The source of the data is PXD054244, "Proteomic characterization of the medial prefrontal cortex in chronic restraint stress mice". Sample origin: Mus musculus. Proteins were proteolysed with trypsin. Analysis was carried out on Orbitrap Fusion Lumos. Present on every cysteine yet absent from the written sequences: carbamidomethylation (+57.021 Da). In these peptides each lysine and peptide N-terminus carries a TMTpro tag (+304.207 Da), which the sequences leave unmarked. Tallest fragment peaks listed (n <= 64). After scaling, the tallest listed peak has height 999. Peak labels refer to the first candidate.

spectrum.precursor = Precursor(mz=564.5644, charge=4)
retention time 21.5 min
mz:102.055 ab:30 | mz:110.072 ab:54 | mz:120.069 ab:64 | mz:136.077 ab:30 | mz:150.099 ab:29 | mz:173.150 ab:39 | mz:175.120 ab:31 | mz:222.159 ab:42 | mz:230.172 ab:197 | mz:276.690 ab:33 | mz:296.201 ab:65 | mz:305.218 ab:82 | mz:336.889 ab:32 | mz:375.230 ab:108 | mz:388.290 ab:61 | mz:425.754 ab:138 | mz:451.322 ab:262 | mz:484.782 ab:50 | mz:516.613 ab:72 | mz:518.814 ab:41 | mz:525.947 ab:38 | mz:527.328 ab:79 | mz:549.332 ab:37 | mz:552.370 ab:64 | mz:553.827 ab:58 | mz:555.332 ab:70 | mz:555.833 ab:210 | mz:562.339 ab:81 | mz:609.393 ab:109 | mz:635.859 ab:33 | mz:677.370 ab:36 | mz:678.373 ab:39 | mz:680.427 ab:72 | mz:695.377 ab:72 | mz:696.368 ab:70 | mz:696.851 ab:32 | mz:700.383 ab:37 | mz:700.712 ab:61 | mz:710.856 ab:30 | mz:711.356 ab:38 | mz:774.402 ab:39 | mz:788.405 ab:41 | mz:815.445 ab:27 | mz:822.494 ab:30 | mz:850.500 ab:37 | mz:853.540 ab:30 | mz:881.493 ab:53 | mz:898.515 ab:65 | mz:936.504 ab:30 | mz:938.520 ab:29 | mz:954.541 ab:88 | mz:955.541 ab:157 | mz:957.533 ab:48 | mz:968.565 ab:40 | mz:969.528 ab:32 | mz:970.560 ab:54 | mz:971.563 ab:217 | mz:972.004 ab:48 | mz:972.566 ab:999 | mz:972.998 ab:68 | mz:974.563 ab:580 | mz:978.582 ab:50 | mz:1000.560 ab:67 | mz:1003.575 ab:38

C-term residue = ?
That is lysine (K).

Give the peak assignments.
451.322  y1
552.370  y2
276.690  y2++
609.393  y3
680.427  y4
336.889  b3+++
562.339  b4++
375.230  b4+++
788.405  b7++
525.947  b7+++
553.827  b4-NH3++
102.055  Imm-E
136.077  Imm-Y
305.218  cleaved tag

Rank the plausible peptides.
RKDDYCEAGTK
Estimated probability: 0.99